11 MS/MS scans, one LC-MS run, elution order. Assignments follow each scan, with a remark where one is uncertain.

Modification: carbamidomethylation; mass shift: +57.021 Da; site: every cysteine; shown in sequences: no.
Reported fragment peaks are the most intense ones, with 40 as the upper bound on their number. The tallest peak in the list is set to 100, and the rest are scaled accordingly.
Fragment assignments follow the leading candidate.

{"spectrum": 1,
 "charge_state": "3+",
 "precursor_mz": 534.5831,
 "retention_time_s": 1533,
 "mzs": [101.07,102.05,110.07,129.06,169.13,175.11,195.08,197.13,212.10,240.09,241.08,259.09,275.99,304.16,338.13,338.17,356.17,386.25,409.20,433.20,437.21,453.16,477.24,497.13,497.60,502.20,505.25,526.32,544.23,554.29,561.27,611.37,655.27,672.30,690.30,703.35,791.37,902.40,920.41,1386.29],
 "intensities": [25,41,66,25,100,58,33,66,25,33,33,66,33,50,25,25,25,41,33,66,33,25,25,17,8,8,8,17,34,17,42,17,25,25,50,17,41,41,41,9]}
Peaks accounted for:
a1 102.05
int PV-CO 169.13
y1 175.11
int PV 197.13
b2-H2O 241.08
b2 259.09
y2 304.16
b3-H2O 338.13
y3 433.20
b4-H2O 437.21
y4-NH3 544.23
b5 554.29
y4 561.27
y11++ 672.30
y5 690.30
y6 791.37
y7-H2O 902.40
y7 920.41
What it could be:
1. EEPVVQETEQEER	0.99
Elemental formula: C65H104N18O29; Error: +3.6 ppm; Residues whose order the peaks leave open: P3-V5

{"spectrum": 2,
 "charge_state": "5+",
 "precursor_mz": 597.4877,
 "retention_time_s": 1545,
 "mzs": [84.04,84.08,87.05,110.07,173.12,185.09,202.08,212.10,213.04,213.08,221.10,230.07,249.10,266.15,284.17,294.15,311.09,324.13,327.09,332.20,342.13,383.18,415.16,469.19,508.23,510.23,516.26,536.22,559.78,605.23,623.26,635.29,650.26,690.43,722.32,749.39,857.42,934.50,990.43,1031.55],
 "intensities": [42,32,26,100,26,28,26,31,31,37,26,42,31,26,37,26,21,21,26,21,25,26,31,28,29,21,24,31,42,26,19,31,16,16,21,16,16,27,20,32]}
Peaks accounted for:
Imm-K-NH3 84.08
a2 202.08
b2-NH3 213.04
b2 230.07
y2 284.17
int GHV 294.15
int EGH 324.13
b3-NH3 327.09
int PDE 342.13
b4 415.16
y9++ 516.26
int PDEGH 536.22
y10++ 559.78
y6 690.43
y8 934.50
b9-NH3 990.43
y9 1031.55
What it could be:
1. NDNAVQHNNQTASEQTLSPDEGHVLHK	0.90
Elemental formula: C122H191N41O47; Error: +6.9 ppm; Residues whose order the peaks leave open: N1-D2, N3-A4, V5-L17, D20-E21, G22-L25, H26-K27

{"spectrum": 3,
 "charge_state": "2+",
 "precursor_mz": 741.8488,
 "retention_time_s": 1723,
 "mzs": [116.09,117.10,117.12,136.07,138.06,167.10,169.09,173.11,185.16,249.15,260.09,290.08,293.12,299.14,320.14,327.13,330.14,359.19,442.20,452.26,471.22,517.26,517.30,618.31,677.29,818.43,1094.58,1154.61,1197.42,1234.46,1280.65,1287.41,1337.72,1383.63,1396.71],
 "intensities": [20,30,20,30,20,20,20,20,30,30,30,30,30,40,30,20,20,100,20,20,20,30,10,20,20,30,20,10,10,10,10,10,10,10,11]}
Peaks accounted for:
Imm-Y 136.07
y3 359.19
y5 517.26
y6 618.31
y8 818.43
y10 1094.58
y12 1383.63
What it could be:
1. VCEYIAETSAPDK	0.90
Elemental formula: C63H99N15O24S; Error: +8.2 ppm; Residues whose order the peaks leave open: C2-E3, Y4-I5, A6-E7, S9-A10, P11-K13

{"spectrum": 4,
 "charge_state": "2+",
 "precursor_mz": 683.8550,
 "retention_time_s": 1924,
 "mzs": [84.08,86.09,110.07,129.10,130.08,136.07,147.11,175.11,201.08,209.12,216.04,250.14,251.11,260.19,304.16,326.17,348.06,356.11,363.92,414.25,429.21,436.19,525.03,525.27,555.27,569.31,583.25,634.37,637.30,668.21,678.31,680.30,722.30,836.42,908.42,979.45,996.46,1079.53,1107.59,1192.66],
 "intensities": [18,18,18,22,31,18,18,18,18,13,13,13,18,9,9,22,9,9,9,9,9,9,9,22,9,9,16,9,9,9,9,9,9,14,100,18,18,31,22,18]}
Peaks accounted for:
Imm-K-NH3 84.08
Imm-L/I 86.09
y1-H2O 129.10
y1-NH3 130.08
y1 147.11
y2 260.19
int PLD 326.17
int PLDAQ 525.27
b5 583.25
b6 680.30
b8 908.42
b9 979.45
What it could be:
1. (pyro)-QDAERPLDAQLK	0.99
Elemental formula: C58H95N17O21; Error: +4.8 ppm; Residues whose order the peaks leave open: Q1-R5, L7-D8

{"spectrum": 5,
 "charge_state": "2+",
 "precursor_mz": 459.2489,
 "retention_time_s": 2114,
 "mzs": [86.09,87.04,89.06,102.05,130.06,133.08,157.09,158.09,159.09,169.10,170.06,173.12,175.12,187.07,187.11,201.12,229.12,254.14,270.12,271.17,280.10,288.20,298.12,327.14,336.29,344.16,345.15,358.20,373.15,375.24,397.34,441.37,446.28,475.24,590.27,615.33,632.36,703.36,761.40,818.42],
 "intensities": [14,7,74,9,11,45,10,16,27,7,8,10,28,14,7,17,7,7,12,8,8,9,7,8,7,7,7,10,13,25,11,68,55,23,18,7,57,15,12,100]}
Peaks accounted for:
Imm-E 102.05
y1-NH3 158.09
int GE 187.07
int SL 201.12
y2-NH3 271.17
y2 288.20
y3-NH3 358.20
int GEW 373.15
y3 375.24
y4 446.28
y5-NH3 615.33
y5 632.36
y6 761.40
y7 818.42
What it could be:
1. VGEWASLR	0.99
Elemental formula: C41H64N12O12; Error: +7.2 ppm; Residues whose order the peaks leave open: L7-R8

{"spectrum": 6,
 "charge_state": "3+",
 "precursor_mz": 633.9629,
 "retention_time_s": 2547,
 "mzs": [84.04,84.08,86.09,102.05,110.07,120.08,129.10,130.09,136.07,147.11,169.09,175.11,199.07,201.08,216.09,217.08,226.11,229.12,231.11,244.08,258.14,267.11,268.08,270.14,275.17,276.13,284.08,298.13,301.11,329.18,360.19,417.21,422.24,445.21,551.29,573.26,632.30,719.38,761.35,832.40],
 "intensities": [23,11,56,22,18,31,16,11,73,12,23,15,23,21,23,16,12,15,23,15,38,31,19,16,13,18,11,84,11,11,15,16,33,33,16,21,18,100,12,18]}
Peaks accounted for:
y1-NH3 130.09
y1 147.11
y2 275.17
b3-NH3 284.08
int PAE 298.13
b3 301.11
y6++ 360.19
y3 422.24
int PAEF 445.21
y4 551.29
int PAEFQ 573.26
y6 719.38
What it could be:
1. GNESDVYSSEIPAEFQK	0.90
Elemental formula: C82H122N20O32; Error: +7.1 ppm; Residues whose order the peaks leave open: G1-E3, S4-I11, P12-A13

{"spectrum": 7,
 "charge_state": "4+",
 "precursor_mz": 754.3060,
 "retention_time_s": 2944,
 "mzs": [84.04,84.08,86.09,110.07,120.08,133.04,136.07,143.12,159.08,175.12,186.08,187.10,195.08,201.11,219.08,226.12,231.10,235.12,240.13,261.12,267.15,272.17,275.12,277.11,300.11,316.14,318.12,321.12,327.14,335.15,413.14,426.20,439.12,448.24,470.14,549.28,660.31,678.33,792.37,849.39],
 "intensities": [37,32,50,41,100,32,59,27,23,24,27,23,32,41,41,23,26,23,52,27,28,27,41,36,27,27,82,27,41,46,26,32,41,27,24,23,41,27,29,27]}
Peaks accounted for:
Imm-E-H2O 84.04
Imm-L/I 86.09
y1 175.12
y2-NH3 318.12
y2 335.15
y3 448.24
y4 549.28
y5-H2O 660.31
y5 678.33
y6 792.37
y7 849.39
What it could be:
1. MVAWFYEGCGHCEYCNTGNETLCR	0.90
Elemental formula: C126H180N36O41S5; Error: +7.9 ppm; Residues whose order the peaks leave open: M1-T17

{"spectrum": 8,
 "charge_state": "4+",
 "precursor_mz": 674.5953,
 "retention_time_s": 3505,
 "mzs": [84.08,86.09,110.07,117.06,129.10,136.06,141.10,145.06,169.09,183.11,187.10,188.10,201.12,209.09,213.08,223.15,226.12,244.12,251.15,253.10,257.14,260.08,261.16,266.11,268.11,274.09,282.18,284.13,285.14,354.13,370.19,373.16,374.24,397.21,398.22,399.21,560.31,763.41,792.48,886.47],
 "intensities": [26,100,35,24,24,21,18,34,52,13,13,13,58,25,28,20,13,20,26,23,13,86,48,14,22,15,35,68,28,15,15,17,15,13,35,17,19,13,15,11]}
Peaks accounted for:
Imm-K-NH3 84.08
Imm-L/I 86.09
Imm-H 110.07
a2 117.06
b2 145.06
y4++ 223.15
y2-NH3 244.12
b3 260.08
y2 261.16
int PAI 282.18
int DPA 284.13
int HDT 354.13
b4 373.16
y3 374.24
int IDPA 397.21
int IFH 398.22
int VDAI 399.21
y5 560.31
What it could be:
1. SGDIDPAIIFHLHDTLGM(ox)SVDAINK	0.90
Elemental formula: C118H187N31O39S; Error: +7.3 ppm; Residues whose order the peaks leave open: S1-G2, D5-V20, N24-K25

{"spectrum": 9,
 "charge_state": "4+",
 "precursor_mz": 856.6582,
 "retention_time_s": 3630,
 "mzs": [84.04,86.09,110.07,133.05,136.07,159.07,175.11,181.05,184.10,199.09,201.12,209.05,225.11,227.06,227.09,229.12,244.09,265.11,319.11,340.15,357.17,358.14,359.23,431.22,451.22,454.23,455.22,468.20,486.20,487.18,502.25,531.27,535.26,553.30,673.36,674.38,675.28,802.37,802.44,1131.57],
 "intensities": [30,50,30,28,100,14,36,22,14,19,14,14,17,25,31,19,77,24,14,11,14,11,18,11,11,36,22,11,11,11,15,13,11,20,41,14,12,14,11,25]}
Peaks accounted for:
Imm-E-H2O 84.04
Imm-L/I 86.09
y1 175.11
b2-NH3 227.06
y2-NH3 229.12
b2 244.09
int CGT 319.11
b3 358.14
y3 359.23
int PELN 454.23
b4 486.20
int PELNV 553.30
y6 673.36
y7 802.44
y10 1131.57
What it could be:
1. DQNQIPELNVYQCGTYTMHSLEEAQDIAR	0.90
Elemental formula: C144H223N41O52S2; Error: +15.5 ppm; Residues whose order the peaks leave open: D1-Q2, I5-H19, S20-E22, A24-D26, I27-A28

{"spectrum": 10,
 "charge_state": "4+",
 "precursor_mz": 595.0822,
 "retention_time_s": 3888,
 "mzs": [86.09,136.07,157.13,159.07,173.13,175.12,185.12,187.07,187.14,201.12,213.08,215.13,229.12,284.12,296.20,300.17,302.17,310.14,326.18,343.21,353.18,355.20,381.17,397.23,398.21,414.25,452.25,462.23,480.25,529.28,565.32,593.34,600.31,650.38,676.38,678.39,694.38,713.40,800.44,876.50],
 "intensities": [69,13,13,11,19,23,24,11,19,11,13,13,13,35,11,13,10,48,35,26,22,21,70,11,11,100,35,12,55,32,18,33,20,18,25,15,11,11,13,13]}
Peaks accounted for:
a1 86.09
a2 157.13
y1 175.12
b2 185.12
y2-NH3 229.12
int TVT 302.17
int PPD 310.14
y3-NH3 326.18
y3 343.21
int PPDA 381.17
y4-NH3 397.23
y4 414.25
int PPDAV 480.25
y5 529.28
int PPDAVL 593.34
y6 600.31
a7 650.38
b7 678.39
y7 713.40
y8 800.44
What it could be:
1. IALPPDAVLTVTLSDASLADAPAR	0.90
Elemental formula: C105H177N27O35; Error: +4.1 ppm; Residues whose order the peaks leave open: I1-A2, L3-A7, V8-A16, P22-A23

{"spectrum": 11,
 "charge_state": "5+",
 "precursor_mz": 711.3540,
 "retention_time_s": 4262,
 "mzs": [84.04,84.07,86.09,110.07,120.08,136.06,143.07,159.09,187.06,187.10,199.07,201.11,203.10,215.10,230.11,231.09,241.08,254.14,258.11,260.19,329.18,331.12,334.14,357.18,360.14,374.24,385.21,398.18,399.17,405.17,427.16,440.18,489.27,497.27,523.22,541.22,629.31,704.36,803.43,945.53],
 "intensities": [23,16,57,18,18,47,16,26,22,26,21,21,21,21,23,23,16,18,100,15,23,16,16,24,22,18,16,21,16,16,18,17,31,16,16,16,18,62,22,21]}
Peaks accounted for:
Imm-E-H2O 84.04
a3 230.11
b3 258.11
y2 260.19
int TDN 331.12
b4 357.18
int TEE 360.14
y3 374.24
int ADVV 385.21
y4 489.27
y6-H2O 629.31
y7 704.36
y8 803.43
y10 945.53
What it could be:
1. AADVVTEEANSNTEEGLTQLATSYIAAVGGTDNLK	0.60

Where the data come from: Cleaved with trypsin.